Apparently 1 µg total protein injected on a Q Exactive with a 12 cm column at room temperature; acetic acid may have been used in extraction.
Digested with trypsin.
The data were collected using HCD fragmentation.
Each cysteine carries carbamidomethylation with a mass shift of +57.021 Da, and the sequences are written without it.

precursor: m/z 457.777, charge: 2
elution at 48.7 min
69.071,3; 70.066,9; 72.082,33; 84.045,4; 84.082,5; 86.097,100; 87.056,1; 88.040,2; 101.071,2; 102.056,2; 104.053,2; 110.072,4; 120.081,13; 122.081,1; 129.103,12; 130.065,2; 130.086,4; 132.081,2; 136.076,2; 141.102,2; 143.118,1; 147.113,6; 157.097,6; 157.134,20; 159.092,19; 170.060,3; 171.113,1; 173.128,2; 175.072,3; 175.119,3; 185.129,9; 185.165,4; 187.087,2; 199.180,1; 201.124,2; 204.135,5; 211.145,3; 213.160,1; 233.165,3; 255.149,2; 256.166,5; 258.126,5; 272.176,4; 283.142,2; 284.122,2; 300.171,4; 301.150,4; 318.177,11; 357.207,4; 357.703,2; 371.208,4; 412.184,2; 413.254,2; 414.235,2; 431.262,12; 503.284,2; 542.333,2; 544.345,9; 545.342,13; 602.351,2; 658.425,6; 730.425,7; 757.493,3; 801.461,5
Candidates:
#1 IAWLLNGK, probability 99%
Mods: none | Chemical formula: C44H71N11O10 | Calculated mass: 913.5385 Da | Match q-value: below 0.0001 | Residues whose order the peaks leave open: none
Identified fragments: y1 at 147.113, y2 at 204.135, y3 at 318.177, y4 at 431.262, y5 at 544.345, y6 at 730.425, y7 at 801.461, b2 at 185.129, b3 at 371.208, y1-H2O at 129.103, y1-NH3 at 130.086, y3-NH3 at 301.150, y4-H2O at 413.254, y4-NH3 at 414.235, y6-NH3 2+ at 357.207, a2 at 157.134, internal AW at 258.126, internal WL-CO at 272.176, internal WL at 300.171, immonium K-NH3 at 84.082, immonium L/I at 86.097, immonium N at 87.056, immonium W at 159.092